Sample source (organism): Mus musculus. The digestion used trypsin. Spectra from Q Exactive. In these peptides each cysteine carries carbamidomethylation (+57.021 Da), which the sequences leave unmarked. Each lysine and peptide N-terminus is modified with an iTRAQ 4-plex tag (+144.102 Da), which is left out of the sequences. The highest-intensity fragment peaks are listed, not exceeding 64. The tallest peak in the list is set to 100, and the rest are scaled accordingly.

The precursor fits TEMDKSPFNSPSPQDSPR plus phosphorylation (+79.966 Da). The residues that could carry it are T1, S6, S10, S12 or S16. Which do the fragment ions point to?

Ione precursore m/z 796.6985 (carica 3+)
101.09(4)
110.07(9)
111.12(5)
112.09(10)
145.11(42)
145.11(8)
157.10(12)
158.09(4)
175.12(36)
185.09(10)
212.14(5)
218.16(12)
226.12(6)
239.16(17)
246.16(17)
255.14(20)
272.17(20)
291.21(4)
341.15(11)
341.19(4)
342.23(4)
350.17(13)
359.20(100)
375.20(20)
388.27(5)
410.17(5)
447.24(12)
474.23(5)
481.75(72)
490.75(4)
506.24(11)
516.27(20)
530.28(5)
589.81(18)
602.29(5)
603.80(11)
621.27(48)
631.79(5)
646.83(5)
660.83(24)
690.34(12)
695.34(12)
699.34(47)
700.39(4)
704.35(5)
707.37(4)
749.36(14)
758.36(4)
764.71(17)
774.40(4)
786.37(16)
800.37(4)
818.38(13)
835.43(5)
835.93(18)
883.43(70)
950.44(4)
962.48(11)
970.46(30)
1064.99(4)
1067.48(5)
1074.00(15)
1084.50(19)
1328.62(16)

The site of modification is S6; the peptide is TEMDKS(ph)PFNSPSPQDSPR. Take y9 at 970.46, y10 at 1084.50 and y12 at 1328.62: this evidence fits S6 and not S10. A modification at S6 accounts for b1 at 246.16, b2 at 375.20 and b4 at 621.27, whereas one at T1 does not. Evidence: y8 at 883.43, y9 at 970.46 and y10 at 1084.50. Fits S6. Does not fit S12.

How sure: very high
Peak identities:
112.09 imm. R-NH3
145.11 whole tag
157.10 int SP-CO
158.09 y1-NH3
175.12 y1
185.09 int SP
218.16 a1
226.12 int PQ
246.16 b1
255.14 y2-NH3
272.17 y2
341.15 int PQD
341.19 y3-H2O
350.17 y6++
359.20 y3
375.20 b2
447.24 b5++
474.23 y4
481.75 b6-H3PO4++
506.24 b3
530.28 b7-H3PO4++
602.29 y5
603.80 b8-H3PO4++
621.27 b4
660.83 b9-H3PO4++
699.34 y6
704.35 b10-H3PO4++
786.37 y7
835.43 y14-H3PO4++
883.43 y8
962.48 b6-H3PO4
970.46 y9
1067.48 y10-NH3
1084.50 y10
1328.62 y12